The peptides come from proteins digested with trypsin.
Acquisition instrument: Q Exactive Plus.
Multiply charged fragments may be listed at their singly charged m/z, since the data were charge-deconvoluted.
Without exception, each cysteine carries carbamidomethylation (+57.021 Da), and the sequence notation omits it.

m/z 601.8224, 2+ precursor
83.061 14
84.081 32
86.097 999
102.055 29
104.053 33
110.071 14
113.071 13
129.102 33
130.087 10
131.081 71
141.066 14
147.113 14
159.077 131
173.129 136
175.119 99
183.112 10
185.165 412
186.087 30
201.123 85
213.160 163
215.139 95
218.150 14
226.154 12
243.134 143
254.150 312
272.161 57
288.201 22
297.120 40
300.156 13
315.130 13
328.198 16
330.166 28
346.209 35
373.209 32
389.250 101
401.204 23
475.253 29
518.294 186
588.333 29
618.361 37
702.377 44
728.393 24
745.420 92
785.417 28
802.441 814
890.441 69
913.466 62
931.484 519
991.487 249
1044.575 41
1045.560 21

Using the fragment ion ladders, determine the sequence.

The precursor at m/z 601.8224, charge 2+, has a neutral mass of 1201.630 Da.

y fragments, read from the C-terminus, starting with one water and one proton (19.018):
y1 175.119: +156.101 = R
y2 288.201: +113.082 = L/I
y3 389.250: +101.049 = T
y4 518.294: +129.044 = E
y6 745.420: +227.126 = a gap that could be A + R, or L/I + N, or Q + V
y7 802.441: +57.021 = G
y8 931.484: +129.043 = E
y9 1044.575: +113.091 = L/I
From: last y ion; to: whole peptide (MH+); difference: 158.06 = a gap that could be A + S, or G + T

For the b series, read from the N-terminus and start from a proton (1.007):
b2 159.077: +158.070 = a gap that could be A + S, or G + T
b3 272.161: +113.084 = L/I
b4 401.204: +129.043 = E

Partial sequence: <gap 158.070>LEG<gap 227.126>ETLR. L is written for L/I.

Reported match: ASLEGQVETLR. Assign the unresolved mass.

Gap 158.070 -> AS (158.069)
Gap 227.126 -> QV (227.127)
Its calculated mass is 1201.630 Da, and the precursor gives 1201.630.

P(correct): 99%
Assigned peaks: 86.097 imm(L/I), 102.055 imm(E), 131.081 a2, 141.066 b2-H2O, 159.077 b2, 173.129 int SL-CO, 175.119 y1, 183.112 int SL-H2O, 186.087 int GQ, 201.123 int SL, 215.139 int TL, 243.134 int LE, 254.150 b3-H2O, 272.161 b3, 288.201 y2, 297.120 int EGQ-H2O, 300.156 int LEG, 315.130 int EGQ, 330.166 int SLE, 373.209 y6^2+, 389.250 y3, 401.204 b4, 518.294 y4, 728.393 y6-NH3, 745.420 y6, 785.417 y7-NH3, 802.441 y7, 913.466 y8-H2O, 931.484 y8, 1044.575 y9